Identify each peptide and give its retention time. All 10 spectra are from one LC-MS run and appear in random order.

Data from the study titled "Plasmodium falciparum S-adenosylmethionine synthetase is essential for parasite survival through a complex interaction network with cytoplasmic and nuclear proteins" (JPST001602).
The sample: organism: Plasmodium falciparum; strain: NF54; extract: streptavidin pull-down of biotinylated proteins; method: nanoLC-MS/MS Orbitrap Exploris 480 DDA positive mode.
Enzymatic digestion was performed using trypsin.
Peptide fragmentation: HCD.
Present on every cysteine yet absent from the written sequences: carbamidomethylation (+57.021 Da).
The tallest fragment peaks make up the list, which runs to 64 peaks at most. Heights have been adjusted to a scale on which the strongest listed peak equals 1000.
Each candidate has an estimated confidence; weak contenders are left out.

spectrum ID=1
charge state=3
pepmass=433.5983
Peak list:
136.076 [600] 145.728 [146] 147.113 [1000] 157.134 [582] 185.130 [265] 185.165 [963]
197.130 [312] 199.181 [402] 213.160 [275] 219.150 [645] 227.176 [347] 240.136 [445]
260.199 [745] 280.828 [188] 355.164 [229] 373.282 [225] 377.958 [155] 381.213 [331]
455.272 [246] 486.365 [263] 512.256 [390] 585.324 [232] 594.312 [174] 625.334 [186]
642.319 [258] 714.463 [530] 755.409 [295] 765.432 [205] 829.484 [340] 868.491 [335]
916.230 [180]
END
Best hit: LVEKDPMLILK [99%]
Matched peaks:
147.113,y1
185.165,a2
213.160,b2
260.199,y2
373.282,y3
455.272,int(PMLI)
486.365,y4
585.324,b5
714.463,y6
829.484,y7
RT (min): 30.0

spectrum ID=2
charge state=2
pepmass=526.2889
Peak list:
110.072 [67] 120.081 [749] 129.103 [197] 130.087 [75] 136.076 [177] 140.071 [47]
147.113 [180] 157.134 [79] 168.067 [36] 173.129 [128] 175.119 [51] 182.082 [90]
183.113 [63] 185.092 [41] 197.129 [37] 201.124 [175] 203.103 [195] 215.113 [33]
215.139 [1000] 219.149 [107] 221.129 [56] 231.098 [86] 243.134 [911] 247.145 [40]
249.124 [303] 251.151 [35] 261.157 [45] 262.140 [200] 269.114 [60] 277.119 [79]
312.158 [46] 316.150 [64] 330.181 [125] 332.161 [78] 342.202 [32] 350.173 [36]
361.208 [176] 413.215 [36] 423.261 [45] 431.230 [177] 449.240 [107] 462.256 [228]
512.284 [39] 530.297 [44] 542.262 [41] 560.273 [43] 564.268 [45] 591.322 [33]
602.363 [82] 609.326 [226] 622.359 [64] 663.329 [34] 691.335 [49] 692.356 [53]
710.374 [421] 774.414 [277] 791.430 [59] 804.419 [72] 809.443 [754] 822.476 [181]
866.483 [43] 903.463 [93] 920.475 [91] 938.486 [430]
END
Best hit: IEVTFTVDK [99%]
Matched peaks:
120.081,immonium F
129.103,y1-H2O
130.087,y1-NH3
147.113,y1
173.129,int(VT-CO)
183.113,int(VT-H2O)
201.124,int(VT)
215.139,a2
221.129,int(TF-CO)
243.134,b2
249.124,int(TF)
262.140,y2
316.150,int(TVD)
332.161,int(TFT-H2O)
342.202,b3
350.173,int(TFT)
361.208,y3
449.240,int(VTFT)
462.256,y4
609.326,y5
692.356,y6-H2O
710.374,y6
791.430,y7-H2O
809.443,y7
920.475,y8-H2O
938.486,y8
RT (min): 28.3

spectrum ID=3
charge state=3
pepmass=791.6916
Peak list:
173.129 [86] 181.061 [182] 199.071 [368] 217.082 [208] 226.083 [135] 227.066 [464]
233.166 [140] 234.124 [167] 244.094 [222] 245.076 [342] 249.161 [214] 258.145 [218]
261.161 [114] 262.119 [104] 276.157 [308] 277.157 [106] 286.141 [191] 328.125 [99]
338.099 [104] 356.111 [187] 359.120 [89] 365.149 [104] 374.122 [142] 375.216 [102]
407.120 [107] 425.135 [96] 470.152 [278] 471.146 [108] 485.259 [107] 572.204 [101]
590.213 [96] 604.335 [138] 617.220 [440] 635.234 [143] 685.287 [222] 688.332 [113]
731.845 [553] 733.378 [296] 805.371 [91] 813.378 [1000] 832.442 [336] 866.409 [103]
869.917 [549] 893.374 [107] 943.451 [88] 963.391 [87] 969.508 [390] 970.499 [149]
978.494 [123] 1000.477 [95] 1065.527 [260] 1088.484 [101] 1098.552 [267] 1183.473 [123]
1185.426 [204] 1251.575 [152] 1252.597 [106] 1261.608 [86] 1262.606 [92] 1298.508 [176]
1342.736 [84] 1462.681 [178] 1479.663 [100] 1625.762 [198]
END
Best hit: EDENFIYSNYEHVETQVEK [99%]
Matched peaks:
217.082,a2
226.083,int(EN-H2O)
227.066,b2-H2O
233.166,int(FI-CO)
234.124,int(NF-CO)
244.094,int(EN)
245.076,b2
249.161,int(IY-CO)
258.145,y2-H2O
261.161,int(FI)
262.119,int(NF)
276.157,y2
277.157,int(IY)
356.111,b3-H2O
359.120,int(DEN)
365.149,int(YSN)
374.122,b3
470.152,b4-H2O
485.259,y8 2+
604.335,y5
617.220,b5-H2O
635.234,b5
688.332,y11 2+
731.845,y12 2+
733.378,y6
813.378,y13 2+
832.442,y7
869.917,y14 2+
893.374,b7-H2O
943.451,y15 2+
969.508,y8
1000.477,y16 2+
1098.552,y9
1261.608,y10
1262.606,y10 isotope
1462.681,y12
1625.762,y13
RT (min): 29.1

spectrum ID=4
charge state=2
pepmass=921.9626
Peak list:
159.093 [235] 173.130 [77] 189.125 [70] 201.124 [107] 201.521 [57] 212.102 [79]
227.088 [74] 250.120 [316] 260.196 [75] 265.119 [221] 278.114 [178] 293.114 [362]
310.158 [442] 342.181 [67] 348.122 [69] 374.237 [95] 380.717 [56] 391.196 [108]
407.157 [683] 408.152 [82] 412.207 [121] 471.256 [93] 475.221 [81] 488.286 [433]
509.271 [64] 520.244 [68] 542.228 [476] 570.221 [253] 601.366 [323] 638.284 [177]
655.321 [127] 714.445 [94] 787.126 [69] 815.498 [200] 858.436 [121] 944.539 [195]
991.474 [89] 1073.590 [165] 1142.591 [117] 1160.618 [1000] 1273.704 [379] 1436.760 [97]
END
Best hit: YENYISEETIINNIK [99%]
Matched peaks:
173.130,int(IS-CO)
201.124,int(IS)
250.120,int(NY-CO)
260.196,y2
265.119,a2
278.114,int(NY)
293.114,b2
374.237,y3
391.196,int(NYI)
407.157,b3
471.256,y4-NH3
488.286,y4
520.244,int(ENYI)
542.228,a4
570.221,b4
601.366,y5
714.445,y6
815.498,y7
944.539,y8
1073.590,y9
1142.591,y10-H2O
1160.618,y10
1273.704,y11
1436.760,y12
RT (min): 33.5

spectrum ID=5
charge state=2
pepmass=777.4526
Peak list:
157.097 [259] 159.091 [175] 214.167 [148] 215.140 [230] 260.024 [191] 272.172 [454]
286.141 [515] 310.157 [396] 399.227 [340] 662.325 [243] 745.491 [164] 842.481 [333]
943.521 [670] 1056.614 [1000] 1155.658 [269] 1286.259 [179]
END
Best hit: GVELVITQTLEVPR [99%]
Matched peaks:
157.097,b2
215.140,int(IT)
272.172,y2
286.141,b3
399.227,b4
842.481,y7
943.521,y8
1056.614,y9
1155.658,y10
RT (min): 37.4

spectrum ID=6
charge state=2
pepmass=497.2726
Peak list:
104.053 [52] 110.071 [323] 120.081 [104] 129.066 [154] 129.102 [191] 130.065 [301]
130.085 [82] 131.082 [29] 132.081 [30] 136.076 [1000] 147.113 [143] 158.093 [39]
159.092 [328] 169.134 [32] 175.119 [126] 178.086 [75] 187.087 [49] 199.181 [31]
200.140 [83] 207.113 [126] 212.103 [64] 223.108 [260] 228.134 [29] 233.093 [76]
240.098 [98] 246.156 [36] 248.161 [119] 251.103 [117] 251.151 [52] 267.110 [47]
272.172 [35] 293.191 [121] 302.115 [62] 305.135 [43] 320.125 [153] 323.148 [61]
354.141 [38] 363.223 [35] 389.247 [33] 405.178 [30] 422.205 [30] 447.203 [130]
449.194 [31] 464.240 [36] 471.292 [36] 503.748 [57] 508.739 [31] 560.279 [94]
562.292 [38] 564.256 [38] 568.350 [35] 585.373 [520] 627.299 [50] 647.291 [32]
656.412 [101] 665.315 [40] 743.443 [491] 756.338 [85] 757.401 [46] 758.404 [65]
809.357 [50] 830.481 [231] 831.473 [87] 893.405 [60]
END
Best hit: YSSAPVTIR [99%]
Matched peaks:
136.076,immonium Y
158.093,y1-NH3
175.119,y1
223.108,a2
233.093,b2-H2O
251.103,b2
293.191,y5 2+
320.125,b3-H2O
363.223,y7-H2O 2+
389.247,y3
471.292,y4-NH3
568.350,y5-NH3
585.373,y5
656.412,y6
743.443,y7
830.481,y8
Likely interfering peptide: EQNILHEYSETK, charge 3, m/z 497.58; its peaks: y1 147.113, y2 248.161, y4 464.240, y5 627.299, y6 756.338, y7 893.405
RT (min): 21.1

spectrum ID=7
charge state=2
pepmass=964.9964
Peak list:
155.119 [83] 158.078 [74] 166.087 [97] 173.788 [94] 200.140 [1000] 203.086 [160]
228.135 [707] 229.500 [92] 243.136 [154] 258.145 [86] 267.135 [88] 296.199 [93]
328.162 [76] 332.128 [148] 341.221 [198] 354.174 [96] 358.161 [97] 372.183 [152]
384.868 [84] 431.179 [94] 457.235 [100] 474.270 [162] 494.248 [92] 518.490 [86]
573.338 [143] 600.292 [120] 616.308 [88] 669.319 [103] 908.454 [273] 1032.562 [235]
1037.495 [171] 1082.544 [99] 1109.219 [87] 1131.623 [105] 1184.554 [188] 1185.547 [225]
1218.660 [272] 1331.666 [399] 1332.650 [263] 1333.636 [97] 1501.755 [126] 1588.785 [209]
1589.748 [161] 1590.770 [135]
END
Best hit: NIISGIFFEGYDVNNVK [99%]
Matched peaks:
200.140,a2
228.135,b2
258.145,int(ISG)
328.162,int(VNN)
341.221,b3
474.270,y4
573.338,y5
908.454,y8
1037.495,y9
1184.554,y10
1185.547,y10 isotope
1501.755,y13
1588.785,y14
RT (min): 40.5

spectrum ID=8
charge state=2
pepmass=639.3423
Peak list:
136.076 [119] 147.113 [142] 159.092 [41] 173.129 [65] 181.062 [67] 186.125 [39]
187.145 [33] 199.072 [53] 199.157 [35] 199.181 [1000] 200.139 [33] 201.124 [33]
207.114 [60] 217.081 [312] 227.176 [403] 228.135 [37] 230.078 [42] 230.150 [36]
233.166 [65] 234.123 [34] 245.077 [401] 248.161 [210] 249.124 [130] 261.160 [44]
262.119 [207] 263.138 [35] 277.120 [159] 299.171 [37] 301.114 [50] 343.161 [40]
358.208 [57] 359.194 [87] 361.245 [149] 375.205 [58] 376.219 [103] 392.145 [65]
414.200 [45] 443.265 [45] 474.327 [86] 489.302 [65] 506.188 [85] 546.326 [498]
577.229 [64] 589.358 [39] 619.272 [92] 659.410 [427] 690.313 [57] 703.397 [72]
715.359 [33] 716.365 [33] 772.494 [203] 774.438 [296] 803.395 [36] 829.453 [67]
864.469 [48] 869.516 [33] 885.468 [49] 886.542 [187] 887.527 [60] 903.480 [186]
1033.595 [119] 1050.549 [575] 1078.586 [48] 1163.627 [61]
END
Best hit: DEFNLIGLQTK [99%]
Matched peaks:
147.113,y1
217.081,a2
230.150,y2-H2O
245.077,b2
248.161,y2
299.171,int(GLQ)
358.208,y3-H2O
359.194,y3-NH3
375.205,int(FNL)
376.219,y3
392.145,b3
489.302,y4
506.188,b4
546.326,y5
619.272,b5
659.410,y6
772.494,y7
869.516,y8-NH3
886.542,y8
Likely interfering peptide: IIFEANDILTK, charge 2, m/z 638.86; its peaks: b2 227.176, y3 361.245, y4 474.327, y5 589.358, y6 703.397, y7 774.438, b7 803.395, y8 903.480, y9 1050.549, y10 1163.627
RT (min): 33.7

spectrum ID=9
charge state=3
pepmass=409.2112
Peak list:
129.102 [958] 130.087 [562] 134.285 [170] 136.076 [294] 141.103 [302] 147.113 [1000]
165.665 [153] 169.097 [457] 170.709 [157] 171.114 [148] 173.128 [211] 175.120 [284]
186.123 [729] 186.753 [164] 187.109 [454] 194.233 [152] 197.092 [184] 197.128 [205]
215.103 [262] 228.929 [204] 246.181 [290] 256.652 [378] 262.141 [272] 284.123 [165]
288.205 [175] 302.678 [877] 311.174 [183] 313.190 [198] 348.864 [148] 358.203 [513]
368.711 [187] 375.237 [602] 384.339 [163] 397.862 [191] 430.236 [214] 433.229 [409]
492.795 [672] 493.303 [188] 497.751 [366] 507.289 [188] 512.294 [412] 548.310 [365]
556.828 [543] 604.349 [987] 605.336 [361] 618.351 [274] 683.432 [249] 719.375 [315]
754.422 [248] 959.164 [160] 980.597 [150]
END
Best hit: NVEEELHSLR [99%]
Matched peaks:
175.120,y1
186.123,a2
197.092,b2-NH3
256.652,y4 2+
288.205,y2
368.711,y6-H2O 2+
375.237,y3
433.229,y7-H2O 2+
497.751,y8-H2O 2+
512.294,y4
754.422,y6
RT (min): 23.0

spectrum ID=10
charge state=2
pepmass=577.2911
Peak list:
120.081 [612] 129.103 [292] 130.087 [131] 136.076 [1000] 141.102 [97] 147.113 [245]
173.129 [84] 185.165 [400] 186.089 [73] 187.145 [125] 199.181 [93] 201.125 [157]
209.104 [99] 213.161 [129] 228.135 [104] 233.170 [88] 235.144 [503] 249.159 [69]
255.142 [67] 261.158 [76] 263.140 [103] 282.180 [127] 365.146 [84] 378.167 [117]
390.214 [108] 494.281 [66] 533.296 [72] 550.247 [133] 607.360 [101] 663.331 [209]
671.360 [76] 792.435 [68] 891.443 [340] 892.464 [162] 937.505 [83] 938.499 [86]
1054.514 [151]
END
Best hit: VYDILCGWK [99%]
Matched peaks:
129.103,y1-H2O
130.087,y1-NH3
136.076,immonium Y
147.113,y1
235.144,a2
263.140,b2
378.167,b3
390.214,y3
550.247,y4
663.331,y5
891.443,y7
1054.514,y8
RT (min): 34.5